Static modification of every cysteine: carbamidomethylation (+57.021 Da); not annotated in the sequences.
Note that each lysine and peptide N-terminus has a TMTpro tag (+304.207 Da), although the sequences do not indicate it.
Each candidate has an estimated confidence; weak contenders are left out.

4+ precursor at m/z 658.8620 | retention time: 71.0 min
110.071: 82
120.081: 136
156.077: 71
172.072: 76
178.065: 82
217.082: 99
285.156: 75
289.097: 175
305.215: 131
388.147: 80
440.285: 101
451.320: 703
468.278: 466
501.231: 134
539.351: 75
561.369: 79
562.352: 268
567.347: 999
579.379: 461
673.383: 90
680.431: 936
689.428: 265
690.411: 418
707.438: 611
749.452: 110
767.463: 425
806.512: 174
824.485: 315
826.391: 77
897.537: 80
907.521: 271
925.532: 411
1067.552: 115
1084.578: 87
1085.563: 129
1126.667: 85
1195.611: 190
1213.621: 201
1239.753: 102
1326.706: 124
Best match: YVISGTCQISEGNLVQQK
Conf.: 99%
Alternative assignments: none close
Elemental formula: C102[13C]14H192N26[15N]4O36S
Calculated monoisotopic mass: 2631.4187 Da
Precursor mass error: +0.1 ppm
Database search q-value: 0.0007
Protein match: Microtubule-associated protein (Map4, A0A8I5ZRQ1)
Taxon: Rattus norvegicus
Order not shown by the fragments: S10-L14
Fragment annotation: [(567.347, "b2"), (680.431, "b3"), (451.320, "y1"), (707.438, "y3"), (468.278, "b1"), (579.379, "y2"), (767.463, "b4"), (690.411, "y3-NH3"), (925.532, "b6"), (824.485, "b5"), (907.521, "b6-H2O"), (562.352, "y2-NH3"), (689.428, "y3-H2O"), (1213.621, "b8"), (1195.611, "b8-H2O"), (289.097, "internal-CQ"), (806.512, "y4"), (305.215, "cleaved tag"), (1085.563, "b7"), (1326.706, "b9"), (1067.552, "b7-H2O"), (749.452, "b4-H2O"), (440.285, "a1"), (217.082, "internal-SE"), (388.147, "internal-SEGN"), (897.537, "a6"), (561.369, "y2-H2O"), (172.072, "internal-GN"), (285.156, "internal-GNL"), (539.351, "a2")]

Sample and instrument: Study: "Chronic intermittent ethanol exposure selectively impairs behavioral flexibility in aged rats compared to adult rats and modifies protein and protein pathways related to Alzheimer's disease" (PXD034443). The origin of the sample is Rattus norvegicus. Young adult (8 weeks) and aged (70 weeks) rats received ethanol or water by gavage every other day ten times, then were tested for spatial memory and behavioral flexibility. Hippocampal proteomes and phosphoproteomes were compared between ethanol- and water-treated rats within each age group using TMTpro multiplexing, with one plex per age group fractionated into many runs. Sample conditions: material: hippocampus; time: aged (70 weeks old at start); tmt mix: ethanol gavage and water gavage rats; fraction: 7. Peptides were generated by digestion with trypsin. Acquired on Q Exactive HF.